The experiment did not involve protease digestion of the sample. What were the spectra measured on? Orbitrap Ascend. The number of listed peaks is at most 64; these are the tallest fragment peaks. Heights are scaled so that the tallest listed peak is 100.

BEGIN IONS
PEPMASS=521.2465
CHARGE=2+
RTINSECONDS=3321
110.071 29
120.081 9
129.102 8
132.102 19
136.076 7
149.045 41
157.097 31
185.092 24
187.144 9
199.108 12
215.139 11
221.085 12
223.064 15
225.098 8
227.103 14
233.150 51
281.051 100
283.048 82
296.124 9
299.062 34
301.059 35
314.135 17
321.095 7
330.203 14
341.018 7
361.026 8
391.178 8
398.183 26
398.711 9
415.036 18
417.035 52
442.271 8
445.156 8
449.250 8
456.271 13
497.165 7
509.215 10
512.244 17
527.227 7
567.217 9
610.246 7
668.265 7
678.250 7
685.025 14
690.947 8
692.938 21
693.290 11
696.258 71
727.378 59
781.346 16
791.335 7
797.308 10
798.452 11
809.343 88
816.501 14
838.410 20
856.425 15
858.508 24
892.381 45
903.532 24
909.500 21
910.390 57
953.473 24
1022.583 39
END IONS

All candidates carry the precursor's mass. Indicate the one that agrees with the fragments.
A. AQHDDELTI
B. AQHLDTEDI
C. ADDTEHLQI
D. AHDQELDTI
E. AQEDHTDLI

Option A: AQHDDELTI. b and y ions matched in the spectrum: 6 for A, 3 for B, 2 for C, 4 for D and 3 for E.

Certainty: highly likely, 95%
Peak assignments:
mz,ion
132.102,y1
233.150,y2
567.217,b5
696.258,b6
809.343,b7
910.390,b8
215.139,y2-H2O
678.250,b6-H2O
791.335,b7-H2O
892.381,b8-H2O
668.265,a6
781.346,a7
512.244,precursor-H2O^2
497.165,int HDDE
110.071,immonium H
Probable second peptide in the scan: SPEPYHPTL (2+), giving b2 185.092, b3 314.135, y3 330.203, y6 727.378, y7 856.425, y8 953.473